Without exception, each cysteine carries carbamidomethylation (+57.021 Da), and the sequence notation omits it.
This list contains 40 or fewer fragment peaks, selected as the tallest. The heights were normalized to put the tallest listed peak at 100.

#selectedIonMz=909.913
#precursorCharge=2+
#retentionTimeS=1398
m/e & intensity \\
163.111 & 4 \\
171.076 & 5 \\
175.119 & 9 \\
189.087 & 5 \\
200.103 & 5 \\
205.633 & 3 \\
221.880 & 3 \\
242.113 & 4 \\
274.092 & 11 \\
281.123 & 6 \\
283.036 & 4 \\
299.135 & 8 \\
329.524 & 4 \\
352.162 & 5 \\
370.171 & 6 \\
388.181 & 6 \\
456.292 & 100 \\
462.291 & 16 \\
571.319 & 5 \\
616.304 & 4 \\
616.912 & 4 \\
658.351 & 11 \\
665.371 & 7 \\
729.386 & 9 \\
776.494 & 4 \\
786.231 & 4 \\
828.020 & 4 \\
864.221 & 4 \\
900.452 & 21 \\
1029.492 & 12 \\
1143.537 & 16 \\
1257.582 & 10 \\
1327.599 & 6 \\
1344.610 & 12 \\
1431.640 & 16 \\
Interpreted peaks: {"y1": 175.12, "y4": 456.29, "y5": 571.32, "y6": 658.35, "y7": 729.39, "y9": 900.45, "y10": 1029.49, "y11": 1143.54, "y12": 1257.58, "y13": 1344.61, "y14": 1431.64, "b2": 189.09, "b5": 388.18, "b2-H2O": 171.08, "b3-H2O": 242.11, "b4-H2O": 299.14, "b5-H2O": 370.17, "AGA internal": 200.10}
Assignment: STAGASSNNEGNASDPALR
Conf.: near certain, 99%
Also possible: -
Modifications: none
Calculated monoisotopic mass: 1817.8140 Da
Bonds covered: 12 of 18
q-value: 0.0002
Species: Sparus aurata
Neutral mass: 1817.811 Da
Residues whose order the peaks leave open: S1-T2, A3-A5, G11-N12, P16-L18

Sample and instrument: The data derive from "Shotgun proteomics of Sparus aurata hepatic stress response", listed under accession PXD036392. The sample analysed here came from Sparus aurata. Digestion: trypsin. The measurements were made on Q Exactive.